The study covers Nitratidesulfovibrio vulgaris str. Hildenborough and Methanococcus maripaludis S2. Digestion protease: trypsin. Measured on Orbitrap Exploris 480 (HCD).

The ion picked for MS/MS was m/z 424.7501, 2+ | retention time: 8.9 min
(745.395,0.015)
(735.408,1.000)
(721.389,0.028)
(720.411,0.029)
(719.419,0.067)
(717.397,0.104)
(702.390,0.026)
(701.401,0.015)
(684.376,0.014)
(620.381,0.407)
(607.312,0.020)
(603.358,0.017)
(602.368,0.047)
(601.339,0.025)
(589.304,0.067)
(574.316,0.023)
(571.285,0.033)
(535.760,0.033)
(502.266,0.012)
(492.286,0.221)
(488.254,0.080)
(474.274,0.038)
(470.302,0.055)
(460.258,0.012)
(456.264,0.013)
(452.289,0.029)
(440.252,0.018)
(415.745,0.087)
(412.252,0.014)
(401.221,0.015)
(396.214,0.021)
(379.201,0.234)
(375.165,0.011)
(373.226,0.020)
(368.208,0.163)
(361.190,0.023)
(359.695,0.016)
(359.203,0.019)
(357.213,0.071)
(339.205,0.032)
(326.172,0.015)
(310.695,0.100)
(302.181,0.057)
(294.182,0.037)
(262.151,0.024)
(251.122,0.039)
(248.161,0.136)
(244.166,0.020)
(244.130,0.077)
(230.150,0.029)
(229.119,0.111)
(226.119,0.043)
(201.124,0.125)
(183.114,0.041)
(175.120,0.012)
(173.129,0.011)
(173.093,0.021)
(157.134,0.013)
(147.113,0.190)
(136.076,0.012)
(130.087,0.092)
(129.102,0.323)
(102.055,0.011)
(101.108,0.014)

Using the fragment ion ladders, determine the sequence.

In neutral form, the 2+ precursor at m/z 424.7501 has a mass of 847.486 Da.

In the y series, reading runs from the C-terminus and begins at water plus a proton (19.018):
y1 147.113: +128.095 = K
y2 248.161: +101.048 = T
y3 379.201: +131.040 = M
y4 492.286: +113.085 = L/I
y5 620.381: +128.095 = K
y6 735.408: +115.027 = D
Beyond the last y ion, up to the whole peptide (MH+): 113.08 = L/I

b series, read from the N-terminus, starting from a proton (1.007):
b2 229.119: +228.112 = a gap (could be D + L/I, or E + V, or M + P, in either order)
b3 357.213: +128.094 = K
b4 470.302: +113.089 = L/I
b5 601.339: +131.037 = M
b6 702.390: +101.051 = T
Between the last b ion and the whole peptide (MH+ - H2O): 128.09 = K

The matched peptide reads IDKIMTK and has a calculated mass of 847.484 Da. Note that the steps do not separate L from I.

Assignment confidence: almost certain, 99%
Ions assigned:
735.408 → y6
620.381 → y5
129.102 → y1-H2O
379.201 → y3
492.286 → y4
147.113 → y1
368.208 → y6++
248.161 → y2
201.124 → a2
229.119 → b2
717.397 → y6-H2O
310.695 → y5++
130.087 → y1-NH3
415.745 → precursor-H2O++
488.254 → internal DKIM
244.130 → internal DK
357.213 → b3
302.181 → y5-NH3++
470.302 → b4
602.368 → y5-H2O
474.274 → y4-H2O
339.205 → b3-H2O
230.150 → y2-H2O
452.289 → b4-H2O
702.390 → b6
601.339 → b5
361.190 → y3-H2O
373.226 → internal KIM
359.203 → y6-H2O++
603.358 → y5-NH3
359.695 → y6-NH3++
101.108 → imm K
684.376 → b6-H2O